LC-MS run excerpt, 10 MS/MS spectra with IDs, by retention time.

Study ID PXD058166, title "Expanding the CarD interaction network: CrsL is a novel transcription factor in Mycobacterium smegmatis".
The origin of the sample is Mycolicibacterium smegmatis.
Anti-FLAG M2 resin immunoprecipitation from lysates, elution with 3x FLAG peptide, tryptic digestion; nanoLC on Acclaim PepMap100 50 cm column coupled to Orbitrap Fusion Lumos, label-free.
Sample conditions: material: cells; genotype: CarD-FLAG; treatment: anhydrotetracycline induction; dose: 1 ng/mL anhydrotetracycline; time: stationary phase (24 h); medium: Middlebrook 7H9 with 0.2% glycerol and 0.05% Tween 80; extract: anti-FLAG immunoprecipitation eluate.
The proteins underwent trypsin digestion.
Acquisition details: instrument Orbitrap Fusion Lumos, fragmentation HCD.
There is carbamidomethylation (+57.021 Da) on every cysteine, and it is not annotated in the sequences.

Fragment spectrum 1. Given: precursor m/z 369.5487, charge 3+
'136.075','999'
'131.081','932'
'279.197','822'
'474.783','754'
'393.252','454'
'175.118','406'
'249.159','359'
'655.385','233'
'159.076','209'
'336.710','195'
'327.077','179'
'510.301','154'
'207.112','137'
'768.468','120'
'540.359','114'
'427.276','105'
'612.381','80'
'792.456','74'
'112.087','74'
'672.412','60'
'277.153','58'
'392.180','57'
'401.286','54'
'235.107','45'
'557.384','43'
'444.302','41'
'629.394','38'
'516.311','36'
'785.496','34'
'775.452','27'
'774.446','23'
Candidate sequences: {"SAYLDLLRR": "99%"}
Mass error: -0.1 ppm | Share of listed intensity explained: 93% | From protein: Rmt4 (rmt4, Q2YHI1) | Organism: Mycolicibacterium smegmatis | Measured neutral mass: 1105.624 Da
Matched peaks:
* 112.087 = R-NH3 immonium
* 131.081 = a2
* 136.075 = Y immonium
* 159.076 = b2
* 175.118 = y1
* 207.112 = internal AY-CO
* 235.107 = internal AY
* 249.159 = internal YL-CO
* 277.153 = internal YL
* 279.197 = y4 2+
* 336.710 = y5 2+
* 392.180 = internal YLD
* 393.252 = y6 2+
* 427.276 = y3-NH3
* 444.302 = y3
* 474.783 = y7 2+
* 510.301 = y8 2+
* 540.359 = y4-NH3
* 557.384 = y4
* 655.385 = y5-NH3
* 672.412 = y5
* 768.468 = y6-NH3
* 785.496 = y6

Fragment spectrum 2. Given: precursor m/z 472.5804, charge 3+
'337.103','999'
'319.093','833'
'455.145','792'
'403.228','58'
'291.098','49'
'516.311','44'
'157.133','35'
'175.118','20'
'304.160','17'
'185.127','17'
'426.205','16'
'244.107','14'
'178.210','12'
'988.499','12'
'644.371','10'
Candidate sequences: {"ALGWTNEQIVER": "90%"}
Mass error: -0.8 ppm | Share of listed intensity explained: 7% | From protein: DNA-directed RNA polymerase subunit beta (rpoB, P60281) | Organism: Mycolicibacterium smegmatis | Measured neutral mass: 1414.719 Da
Matched peaks:
* 157.133 = a2
* 175.118 = y1
* 185.127 = b2
* 304.160 = y2
* 403.228 = y3
* 516.311 = y4
* 644.371 = y5
* 988.499 = y8

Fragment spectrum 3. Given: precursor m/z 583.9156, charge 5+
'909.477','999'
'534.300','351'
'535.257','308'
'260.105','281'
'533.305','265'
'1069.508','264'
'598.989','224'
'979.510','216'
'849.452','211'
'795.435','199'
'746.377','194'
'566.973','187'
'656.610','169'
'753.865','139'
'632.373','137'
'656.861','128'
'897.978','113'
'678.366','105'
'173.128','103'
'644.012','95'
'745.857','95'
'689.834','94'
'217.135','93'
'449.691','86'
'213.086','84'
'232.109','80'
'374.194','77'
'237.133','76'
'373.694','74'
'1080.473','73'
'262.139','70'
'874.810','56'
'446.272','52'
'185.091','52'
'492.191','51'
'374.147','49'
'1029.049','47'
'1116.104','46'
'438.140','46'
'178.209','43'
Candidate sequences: {"RPVNVPVLHLRGDEDPYVLPDPVYR": "90%"}
Mass error: -1.3 ppm | Share of listed intensity explained: 25% | From protein: Epoxide hydrolase EphE (ephE, I7FMD4) | Organism: Mycolicibacterium smegmatis | Measured neutral mass: 2914.542 Da
Matched peaks:
* 237.133 = b2-NH3
* 373.694 = y6 2+
* 534.300 = y4
* 598.989 = b16 3+
* 746.377 = y6
* 849.452 = b15 2+
* 897.978 = b16 2+
* 979.510 = b17 2+
* 1029.049 = b18 2+
Looks chimeric with: VCNYVSWIK (2+, m/z 584.79): b2 260.105, b3 374.147, y3 446.272, y4 533.305, y5 632.373, y6 795.435, y7 909.477, y8 1069.508

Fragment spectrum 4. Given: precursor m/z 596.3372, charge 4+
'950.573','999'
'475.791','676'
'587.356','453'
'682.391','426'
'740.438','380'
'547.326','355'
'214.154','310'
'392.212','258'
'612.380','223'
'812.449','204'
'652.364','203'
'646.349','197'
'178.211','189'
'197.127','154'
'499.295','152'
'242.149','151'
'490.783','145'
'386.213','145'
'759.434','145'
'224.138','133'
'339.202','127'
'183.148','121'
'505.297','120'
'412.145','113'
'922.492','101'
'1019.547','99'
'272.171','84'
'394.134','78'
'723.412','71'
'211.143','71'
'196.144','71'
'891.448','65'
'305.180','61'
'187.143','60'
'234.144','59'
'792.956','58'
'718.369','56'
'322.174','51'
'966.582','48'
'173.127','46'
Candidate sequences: {"RRVPDTALAIVGGGPYLETLQR": "90%"}
Mass error: +0.7 ppm | Share of listed intensity explained: 24% | From protein: GDP-mannose-dependent alpha-(1-6)-phosphatidylinositol monomannoside mannosyltransferase (pimB, A0R043) | Organism: Mycolicibacterium smegmatis | Measured neutral mass: 2381.320 Da
Matched peaks:
* 490.783 = b9 2+
* 499.295 = y4-H2O
* 547.326 = b10 2+
* 646.349 = y5
* 682.391 = b14 2+
* 759.434 = y6
* 812.449 = b16 2+
* 922.492 = y7
* 1019.547 = y8
Looks chimeric with: QLPIQLINPR (2+, m/z 596.36): b2 242.149, y2 272.171, b3 339.202, y3 386.213, y5 612.380, y6 740.438, y8 950.573

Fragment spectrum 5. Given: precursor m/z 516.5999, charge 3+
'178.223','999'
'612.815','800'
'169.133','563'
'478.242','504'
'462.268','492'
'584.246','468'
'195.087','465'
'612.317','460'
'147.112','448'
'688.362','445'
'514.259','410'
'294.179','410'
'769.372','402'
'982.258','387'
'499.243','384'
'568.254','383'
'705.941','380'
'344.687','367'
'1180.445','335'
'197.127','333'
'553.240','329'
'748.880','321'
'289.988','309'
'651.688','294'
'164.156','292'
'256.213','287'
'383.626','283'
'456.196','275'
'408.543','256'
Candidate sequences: {"GEPWPPPVPEPAFK": "90%"}
Mass error: -2.7 ppm | Share of listed intensity explained: 18% | From protein: ATP-dependent zinc metalloprotease FtsH (ftsH, I7GG40) | Organism: Mycolicibacterium smegmatis | Measured neutral mass: 1546.778 Da
Matched peaks:
* 147.112 = y1
* 294.179 = y2
* 344.687 = y6 2+
* 462.268 = y4
* 688.362 = y6

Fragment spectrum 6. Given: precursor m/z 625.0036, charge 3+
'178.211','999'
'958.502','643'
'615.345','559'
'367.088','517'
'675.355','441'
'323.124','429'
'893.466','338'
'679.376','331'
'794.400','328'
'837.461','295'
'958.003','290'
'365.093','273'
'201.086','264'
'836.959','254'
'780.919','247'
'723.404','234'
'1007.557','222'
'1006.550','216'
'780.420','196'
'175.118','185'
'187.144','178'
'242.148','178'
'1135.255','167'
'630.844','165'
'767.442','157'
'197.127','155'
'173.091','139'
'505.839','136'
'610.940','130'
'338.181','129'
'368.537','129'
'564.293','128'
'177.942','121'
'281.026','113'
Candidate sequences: {"AELDALGWTLKPGAQFR": "90%"}
Mass error: -0.2 ppm | Share of listed intensity explained: 25% | From protein: Bacterial extracellular solute-binding protein, family protein 5 (MSMEG_4999, A0R261) | Organism: Mycolicibacterium smegmatis | Measured neutral mass: 1871.989 Da
Matched peaks:
* 173.091 = a2
* 175.118 = y1
* 201.086 = b2
* 338.181 = y6 2+
* 630.844 = y11 2+
* 675.355 = y6
* 780.420 = y14 2+
* 780.919 = y14 2+ M+1
* 836.959 = y15 2+
* 837.461 = y15 2+ M+1

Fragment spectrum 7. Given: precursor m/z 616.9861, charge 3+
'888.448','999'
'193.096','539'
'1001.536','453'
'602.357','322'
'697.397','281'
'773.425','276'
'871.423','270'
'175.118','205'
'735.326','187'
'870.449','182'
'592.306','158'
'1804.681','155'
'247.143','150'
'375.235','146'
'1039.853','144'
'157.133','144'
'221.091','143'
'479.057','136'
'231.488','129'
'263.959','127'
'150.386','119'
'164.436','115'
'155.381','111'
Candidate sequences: {"GYDSAGIALIDGNGGLTVR": "90%"}
Mass error: -0.7 ppm | Share of listed intensity explained: 64% | From protein: Glutamine--fructose-6-phosphate aminotransferase [isomerizing] (glmS, O68956) | Organism: Mycolicibacterium smegmatis | Measured neutral mass: 1847.936 Da
Matched peaks:
* 175.118 = y1
* 193.096 = a2
* 221.091 = b2
* 375.235 = y3
* 602.357 = y6
* 735.326 = b8
* 773.425 = y8
* 871.423 = y9-NH3
* 888.448 = y9
* 1001.536 = y10

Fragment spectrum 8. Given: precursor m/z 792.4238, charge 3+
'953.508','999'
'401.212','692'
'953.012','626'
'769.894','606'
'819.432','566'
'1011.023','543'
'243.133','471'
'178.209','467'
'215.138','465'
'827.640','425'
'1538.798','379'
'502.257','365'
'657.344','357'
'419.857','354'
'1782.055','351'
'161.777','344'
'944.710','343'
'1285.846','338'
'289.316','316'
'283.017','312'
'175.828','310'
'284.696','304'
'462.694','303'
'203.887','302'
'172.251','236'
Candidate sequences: {"ELLDPAVVASTSAQLQHLTPER": "90%"}
Mass error: +0.1 ppm | Share of listed intensity explained: 48% | From protein: Lhr helicase/ probable uracil glycosylase (lhr, A0QT91) | Organism: Mycolicibacterium smegmatis | Measured neutral mass: 2374.250 Da
Matched peaks:
* 215.138 = a2
* 243.133 = b2
* 401.212 = y3
* 502.257 = y4
* 769.894 = y14 2+
* 819.432 = y15 2+
* 953.012 = y18 2+
* 953.508 = y18 2+ M+1
* 1538.798 = y14

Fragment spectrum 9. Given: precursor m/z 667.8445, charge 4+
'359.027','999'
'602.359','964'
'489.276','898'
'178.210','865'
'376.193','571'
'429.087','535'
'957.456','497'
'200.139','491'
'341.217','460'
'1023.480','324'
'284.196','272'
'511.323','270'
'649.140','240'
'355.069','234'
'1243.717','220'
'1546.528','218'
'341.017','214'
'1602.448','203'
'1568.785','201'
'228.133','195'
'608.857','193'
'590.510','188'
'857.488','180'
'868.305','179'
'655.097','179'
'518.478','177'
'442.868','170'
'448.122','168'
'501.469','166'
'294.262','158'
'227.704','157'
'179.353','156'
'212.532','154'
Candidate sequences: {"NLLVAIMPWEGHNYEDAIILSNR": "90%"}
Mass error: +0.4 ppm | Share of listed intensity explained: 42% | From protein: DNA-directed RNA polymerase subunit beta (rpoB, P60281) | Organism: Mycolicibacterium smegmatis | Measured neutral mass: 2667.349 Da
Matched peaks:
* 200.139 = a2
* 228.133 = b2
* 284.196 = internal LVA
* 341.217 = b3
* 376.193 = y3
* 489.276 = y4
* 511.323 = b5
* 602.359 = y5
* 957.456 = y16 2+

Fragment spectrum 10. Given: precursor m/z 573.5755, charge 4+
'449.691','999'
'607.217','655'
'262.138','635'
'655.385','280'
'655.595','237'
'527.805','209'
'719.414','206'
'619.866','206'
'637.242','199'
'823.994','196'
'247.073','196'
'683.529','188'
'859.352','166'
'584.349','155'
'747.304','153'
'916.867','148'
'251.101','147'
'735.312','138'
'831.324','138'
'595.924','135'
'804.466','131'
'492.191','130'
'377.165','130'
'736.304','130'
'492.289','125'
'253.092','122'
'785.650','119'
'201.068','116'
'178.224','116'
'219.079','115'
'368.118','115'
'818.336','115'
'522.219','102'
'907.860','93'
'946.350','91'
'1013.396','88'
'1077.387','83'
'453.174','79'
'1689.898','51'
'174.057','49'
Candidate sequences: {"GEDAVLVAVQAALAGRPGVLTGAR": "90%"}
Mass error: -1.2 ppm | Share of listed intensity explained: 18% | From protein: Decaprenylphosphoryl-5-phosphoribose phosphatase (MSMEG_6402, A0R627) | Organism: Mycolicibacterium smegmatis | Measured neutral mass: 2290.273 Da
Matched peaks:
* 492.289 = y10 2+
* 527.805 = y11 2+
* 584.349 = y12 2+
* 619.866 = y13 2+
* 655.385 = y14 2+
* 719.414 = y15 2+
* 804.466 = y17 2+